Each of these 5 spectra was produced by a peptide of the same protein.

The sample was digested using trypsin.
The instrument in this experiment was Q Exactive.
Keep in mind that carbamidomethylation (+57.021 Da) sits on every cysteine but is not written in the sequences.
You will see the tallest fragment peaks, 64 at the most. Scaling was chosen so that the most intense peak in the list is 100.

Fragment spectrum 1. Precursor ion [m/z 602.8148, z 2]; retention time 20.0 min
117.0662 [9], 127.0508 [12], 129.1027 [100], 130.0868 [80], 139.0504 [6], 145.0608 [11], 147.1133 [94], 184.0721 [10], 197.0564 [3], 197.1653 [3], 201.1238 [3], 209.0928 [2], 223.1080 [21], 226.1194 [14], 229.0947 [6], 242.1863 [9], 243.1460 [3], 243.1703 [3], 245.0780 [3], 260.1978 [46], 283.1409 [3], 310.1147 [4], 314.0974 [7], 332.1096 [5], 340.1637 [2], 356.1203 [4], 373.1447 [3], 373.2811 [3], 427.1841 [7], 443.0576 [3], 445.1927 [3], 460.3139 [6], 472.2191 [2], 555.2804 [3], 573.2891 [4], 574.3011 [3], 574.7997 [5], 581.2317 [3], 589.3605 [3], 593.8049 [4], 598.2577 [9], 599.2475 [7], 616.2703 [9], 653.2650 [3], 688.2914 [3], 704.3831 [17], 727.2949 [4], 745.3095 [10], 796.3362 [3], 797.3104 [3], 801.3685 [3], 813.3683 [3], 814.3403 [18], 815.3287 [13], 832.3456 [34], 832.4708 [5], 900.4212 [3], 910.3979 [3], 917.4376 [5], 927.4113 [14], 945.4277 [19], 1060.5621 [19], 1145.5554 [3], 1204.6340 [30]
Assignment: GSGGNKDESILK (99%)
Matched peaks: 117.0662 (a2); 127.0508 (b2-H2O); 129.1027 (y1-H2O); 130.0868 (y1-NH3); 145.0608 (b2); 147.1133 (y1); 184.0721 (b3-H2O); 201.1238 (internal SI); 229.0947 (internal GGN); 242.1863 (y2-H2O); 243.1460 (internal NK); 243.1703 (y2-NH3); 245.0780 (internal DE); 260.1978 (y2); 314.0974 (internal DES-H2O); 332.1096 (internal DES); 356.1203 (b5-NH3); 373.1447 (b5); 373.2811 (y3); 445.1927 (internal DESI); 460.3139 (y4); 574.3011 (y11²⁺); 589.3605 (y5); 593.8049 (prec-H2O²⁺); 598.2577 (b7-H2O); 599.2475 (b7-NH3); 616.2703 (b7); 704.3831 (y6); 727.2949 (b8-H2O); 745.3095 (b8); 814.3403 (b9-H2O); 815.3287 (b9-NH3); 832.3456 (b9); 832.4708 (y7); 917.4376 (a10); 927.4113 (b10-H2O); 945.4277 (b10); 1060.5621 (y10)

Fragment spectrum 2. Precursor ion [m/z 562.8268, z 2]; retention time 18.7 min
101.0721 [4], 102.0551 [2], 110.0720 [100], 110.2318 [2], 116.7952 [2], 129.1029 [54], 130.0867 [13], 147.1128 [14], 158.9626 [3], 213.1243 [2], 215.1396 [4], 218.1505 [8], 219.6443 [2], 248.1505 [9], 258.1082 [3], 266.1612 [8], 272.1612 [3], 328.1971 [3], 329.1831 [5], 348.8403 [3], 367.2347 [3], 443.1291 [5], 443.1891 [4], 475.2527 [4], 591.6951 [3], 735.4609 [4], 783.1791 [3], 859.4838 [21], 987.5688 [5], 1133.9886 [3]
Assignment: HKGITLEQAK (99%)
Matched peaks: 101.0721 (immonium Q); 102.0551 (immonium E); 110.0720 (immonium H); 129.1029 (y1-H2O); 130.0867 (y1-NH3); 147.1128 (y1); 215.1396 (internal IT); 218.1505 (y2); 248.1505 (b2-H2O); 258.1082 (internal EQ); 266.1612 (b2); 272.1612 (internal GIT); 328.1971 (y3-H2O); 329.1831 (y3-NH3); 475.2527 (y4); 859.4838 (y8); 987.5688 (y9)

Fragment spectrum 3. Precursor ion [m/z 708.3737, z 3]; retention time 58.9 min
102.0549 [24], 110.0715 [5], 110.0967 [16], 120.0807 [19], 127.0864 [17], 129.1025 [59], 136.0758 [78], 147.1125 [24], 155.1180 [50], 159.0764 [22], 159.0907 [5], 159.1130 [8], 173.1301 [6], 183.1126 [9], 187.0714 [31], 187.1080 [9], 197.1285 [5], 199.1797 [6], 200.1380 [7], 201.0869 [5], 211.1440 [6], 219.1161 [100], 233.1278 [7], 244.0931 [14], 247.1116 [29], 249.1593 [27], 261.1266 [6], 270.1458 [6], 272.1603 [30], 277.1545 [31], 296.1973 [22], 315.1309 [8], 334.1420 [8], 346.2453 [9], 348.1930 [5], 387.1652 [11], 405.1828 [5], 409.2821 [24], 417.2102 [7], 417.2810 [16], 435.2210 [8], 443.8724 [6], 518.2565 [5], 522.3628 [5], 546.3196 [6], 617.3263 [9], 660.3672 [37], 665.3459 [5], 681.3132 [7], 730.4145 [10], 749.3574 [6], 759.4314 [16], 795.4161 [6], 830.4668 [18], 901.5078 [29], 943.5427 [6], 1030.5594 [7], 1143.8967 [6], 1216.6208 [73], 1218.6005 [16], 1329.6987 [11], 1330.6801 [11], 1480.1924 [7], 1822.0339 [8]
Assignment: M(+15.99)VSALYLIGEEAAVNEAAKK (99%)
Matched peaks: 102.0549 (immonium E); 129.1025 (y1-H2O); 136.0758 (immonium Y); 147.1125 (y1); 159.0764 (internal SA); 159.1130 (internal VS-CO); 183.1126 (b2-CH4SO); 187.0714 (internal GE); 187.1080 (internal VS); 200.1380 (internal AK); 201.0869 (internal EA); 219.1161 (a2); 244.0931 (internal NE); 247.1116 (b2); 249.1593 (internal LY-CO); 270.1458 (b3-CH4SO); 272.1603 (internal SAL); 277.1545 (internal LY); 315.1309 (internal NEA); 334.1420 (b3); 346.2453 (y3); 348.1930 (internal ALY); 387.1652 (b4-H2O); 405.1828 (b4); 417.2810 (y4); 435.2210 (internal SALY); 518.2565 (b5); 546.3196 (y5); 617.3263 (b6-CH4SO); 660.3672 (y6); 665.3459 (y13²⁺); 730.4145 (b7-CH4SO); 759.4314 (y7); 830.4668 (y8); 901.5078 (y9); 1030.5594 (y10); 1216.6208 (y12); 1329.6987 (y13)

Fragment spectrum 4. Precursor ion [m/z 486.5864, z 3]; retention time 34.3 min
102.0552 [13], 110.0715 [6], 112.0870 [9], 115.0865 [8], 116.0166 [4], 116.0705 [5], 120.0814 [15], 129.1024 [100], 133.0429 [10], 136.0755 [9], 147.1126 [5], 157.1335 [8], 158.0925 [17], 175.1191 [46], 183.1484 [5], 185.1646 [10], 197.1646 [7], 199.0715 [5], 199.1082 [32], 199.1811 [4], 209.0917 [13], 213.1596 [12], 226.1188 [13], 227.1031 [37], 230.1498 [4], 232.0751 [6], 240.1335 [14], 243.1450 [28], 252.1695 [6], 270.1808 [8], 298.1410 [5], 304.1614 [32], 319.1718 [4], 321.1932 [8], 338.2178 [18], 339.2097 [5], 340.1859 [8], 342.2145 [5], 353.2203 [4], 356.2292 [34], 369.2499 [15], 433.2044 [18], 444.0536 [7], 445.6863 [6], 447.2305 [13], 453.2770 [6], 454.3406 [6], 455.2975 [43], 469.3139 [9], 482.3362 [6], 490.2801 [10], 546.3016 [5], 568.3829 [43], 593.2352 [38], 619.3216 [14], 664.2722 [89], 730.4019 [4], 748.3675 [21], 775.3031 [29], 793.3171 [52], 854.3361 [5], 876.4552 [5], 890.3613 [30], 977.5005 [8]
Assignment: NKLVLPEACEER (99%)
Matched peaks: 102.0552 (immonium E); 112.0870 (immonium R-NH3); 133.0429 (immonium C(cam)); 158.0925 (y1-NH3); 175.1191 (y1); 185.1646 (internal LV-CO); 199.1082 (internal PE-CO); 209.0917 (internal PE-H2O); 213.1596 (internal LV); 226.1188 (b2-NH3); 227.1031 (internal PE); 232.0751 (internal AC); 243.1450 (b2); 298.1410 (internal PEA); 304.1614 (y2); 338.2178 (b3-H2O); 340.1859 (internal LPE); 356.2292 (b3); 433.2044 (y3); 445.6863 (y7²⁺); 454.3406 (internal KLVL); 455.2975 (b4); 568.3829 (b5); 593.2352 (y4); 664.2722 (y5); 775.3031 (y6-H2O); 793.3171 (y6); 890.3613 (y7)

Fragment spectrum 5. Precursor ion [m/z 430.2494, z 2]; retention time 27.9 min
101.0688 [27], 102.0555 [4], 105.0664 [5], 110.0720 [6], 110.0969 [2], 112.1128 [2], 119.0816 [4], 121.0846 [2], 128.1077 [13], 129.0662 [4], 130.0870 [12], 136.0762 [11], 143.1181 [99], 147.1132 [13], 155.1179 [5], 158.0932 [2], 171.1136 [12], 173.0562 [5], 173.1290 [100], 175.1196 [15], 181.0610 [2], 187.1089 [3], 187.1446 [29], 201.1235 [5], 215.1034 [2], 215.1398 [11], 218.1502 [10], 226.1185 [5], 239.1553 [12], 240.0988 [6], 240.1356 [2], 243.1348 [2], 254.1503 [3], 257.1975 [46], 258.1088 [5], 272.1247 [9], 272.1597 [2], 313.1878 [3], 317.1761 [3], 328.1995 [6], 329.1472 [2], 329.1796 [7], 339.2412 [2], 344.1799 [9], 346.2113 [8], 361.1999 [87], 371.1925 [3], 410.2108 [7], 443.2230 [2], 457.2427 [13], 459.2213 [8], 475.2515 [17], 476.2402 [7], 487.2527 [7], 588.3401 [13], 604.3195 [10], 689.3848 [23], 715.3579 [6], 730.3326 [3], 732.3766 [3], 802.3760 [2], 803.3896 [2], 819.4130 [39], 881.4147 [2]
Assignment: GITLEQAK (99%)
Matched peaks: 102.0555 (immonium E); 130.0870 (y1-NH3); 143.1181 (a2); 147.1132 (y1); 171.1136 (b2); 201.1235 (y2-NH3); 218.1502 (y2); 254.1503 (b3-H2O); 272.1597 (b3); 328.1995 (y3-H2O); 329.1472 (internal EQA); 329.1796 (y3-NH3); 344.1799 (internal TLE); 346.2113 (y3); 371.1925 (internal LEQ); 457.2427 (y4-H2O); 475.2515 (y4); 588.3401 (y5); 689.3848 (y6)

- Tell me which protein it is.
  Phosphate acetyltransferase (pta, A0A0B7GS72, Treponema phagedenis).

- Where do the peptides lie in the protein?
  NKLVLPEACEER (16-27), MVSALYLIGEEAAVNEAAKK (40-59), HKGITLEQAK (91-100), GITLEQAK (93-100), GSGGNKDESILK (215-226).

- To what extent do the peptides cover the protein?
  Of 335 residues, they cover 54 (16%).